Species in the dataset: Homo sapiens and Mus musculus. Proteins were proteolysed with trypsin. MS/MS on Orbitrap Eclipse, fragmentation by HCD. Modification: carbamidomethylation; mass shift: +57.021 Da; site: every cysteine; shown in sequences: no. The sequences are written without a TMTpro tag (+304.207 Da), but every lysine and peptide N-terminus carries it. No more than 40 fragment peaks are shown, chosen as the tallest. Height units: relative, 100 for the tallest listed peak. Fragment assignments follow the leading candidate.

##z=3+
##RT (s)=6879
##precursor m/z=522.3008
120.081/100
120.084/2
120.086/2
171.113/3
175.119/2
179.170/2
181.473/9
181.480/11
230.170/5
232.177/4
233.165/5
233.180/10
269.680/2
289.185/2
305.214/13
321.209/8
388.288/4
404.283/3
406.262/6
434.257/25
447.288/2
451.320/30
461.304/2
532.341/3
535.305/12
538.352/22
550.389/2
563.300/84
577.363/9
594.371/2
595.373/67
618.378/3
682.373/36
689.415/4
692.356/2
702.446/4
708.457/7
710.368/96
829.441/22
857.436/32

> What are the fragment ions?
y1 451.320; y2 538.352; y2++ 269.680; y3 595.373; y4 708.457; b1 434.257; b2 563.300; b3 710.368; b4 857.436; y3-H2O 577.363; y3-H2O++ 289.185; b3-H2O 692.356; a1 406.262; a2 535.305; a3 682.373; a4 829.441; int. IG 171.113; imm. F 120.081; intact tag 305.214

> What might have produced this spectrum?
EEFFIGSK
Confidence: 99%

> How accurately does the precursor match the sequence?
From the calculated m/z, 522.3004, an error of +0.8 ppm follows.

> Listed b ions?
b1, b2, b3 and b4.